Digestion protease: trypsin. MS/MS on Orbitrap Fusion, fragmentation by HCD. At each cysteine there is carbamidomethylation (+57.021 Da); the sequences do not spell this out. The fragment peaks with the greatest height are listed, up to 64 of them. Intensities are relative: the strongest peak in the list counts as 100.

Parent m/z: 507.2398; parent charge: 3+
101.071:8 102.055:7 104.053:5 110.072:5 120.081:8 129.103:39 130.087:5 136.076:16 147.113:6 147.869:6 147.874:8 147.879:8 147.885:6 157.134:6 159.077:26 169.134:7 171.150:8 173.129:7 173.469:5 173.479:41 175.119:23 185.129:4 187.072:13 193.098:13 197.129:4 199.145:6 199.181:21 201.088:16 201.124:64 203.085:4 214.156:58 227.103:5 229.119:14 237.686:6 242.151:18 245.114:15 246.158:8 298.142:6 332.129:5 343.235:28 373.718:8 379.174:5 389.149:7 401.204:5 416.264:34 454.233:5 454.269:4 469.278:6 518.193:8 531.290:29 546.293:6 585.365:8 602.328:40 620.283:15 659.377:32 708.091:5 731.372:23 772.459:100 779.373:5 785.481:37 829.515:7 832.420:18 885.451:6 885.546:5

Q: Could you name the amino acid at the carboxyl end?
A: It is arginine (R).

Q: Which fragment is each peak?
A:
m/z 602.328: y6
m/z 416.264: y4
m/z 531.290: y5
m/z 159.077: a2
m/z 731.372: y7
m/z 175.119: y1
m/z 832.420: y8
m/z 242.151: internal GIA
m/z 187.072: b2
m/z 246.158: y2
m/z 518.193: b5
m/z 102.055: imm(E)
m/z 389.149: b4
m/z 885.451: y9-H2O
m/z 104.053: imm(M)
m/z 401.204: internal EVAT
m/z 332.129: internal MAE

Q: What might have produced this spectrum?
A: DAMAEVATEADGIAR
Confidence: 99%

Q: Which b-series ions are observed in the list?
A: b2, b4 and b5.